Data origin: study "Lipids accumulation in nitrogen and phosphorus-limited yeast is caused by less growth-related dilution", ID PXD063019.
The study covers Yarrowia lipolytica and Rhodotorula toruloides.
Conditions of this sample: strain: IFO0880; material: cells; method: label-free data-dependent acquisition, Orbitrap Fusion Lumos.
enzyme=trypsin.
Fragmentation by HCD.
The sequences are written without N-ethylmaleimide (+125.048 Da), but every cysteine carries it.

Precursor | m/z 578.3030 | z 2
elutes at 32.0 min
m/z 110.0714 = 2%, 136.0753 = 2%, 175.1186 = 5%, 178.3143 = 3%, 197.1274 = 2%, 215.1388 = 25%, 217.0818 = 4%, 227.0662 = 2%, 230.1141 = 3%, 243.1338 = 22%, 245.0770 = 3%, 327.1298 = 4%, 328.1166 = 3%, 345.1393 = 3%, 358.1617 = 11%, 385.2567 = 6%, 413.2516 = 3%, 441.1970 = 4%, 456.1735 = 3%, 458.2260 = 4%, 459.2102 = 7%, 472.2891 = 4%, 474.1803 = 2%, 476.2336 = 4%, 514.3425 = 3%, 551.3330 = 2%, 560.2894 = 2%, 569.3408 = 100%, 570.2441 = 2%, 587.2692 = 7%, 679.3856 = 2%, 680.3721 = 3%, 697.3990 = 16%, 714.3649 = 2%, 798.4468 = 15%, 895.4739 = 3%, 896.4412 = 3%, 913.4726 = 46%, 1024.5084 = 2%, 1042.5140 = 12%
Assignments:
y1 175.1186
y3 385.2567
y4 472.2891
y5 569.3408
y6 697.3990
y7 798.4468
y8 913.4726
y9 1042.5140
b2 243.1338
b3 358.1617
b4 459.2102
b5 587.2692
y5-H2O 551.3330
y6-H2O 679.3856
y6-NH3 680.3721
y8-H2O 895.4739
y8-NH3 896.4412
y9-H2O 1024.5084
b4-H2O 441.1970
b5-NH3 570.2441
a2 215.1388
int. DT 217.0818
int. ED-H2O 227.0662
int. TQ 230.1141
int. ED 245.0770
int. DTQ-H2O 327.1298
int. DTQ 345.1393
int. EDTQ 474.1803
Suggested sequence: LEDTQPSPIR - 99%
Formula: C49H82N14O18
Share of listed intensity explained: 91%
Cleavages seen: 8 of 9
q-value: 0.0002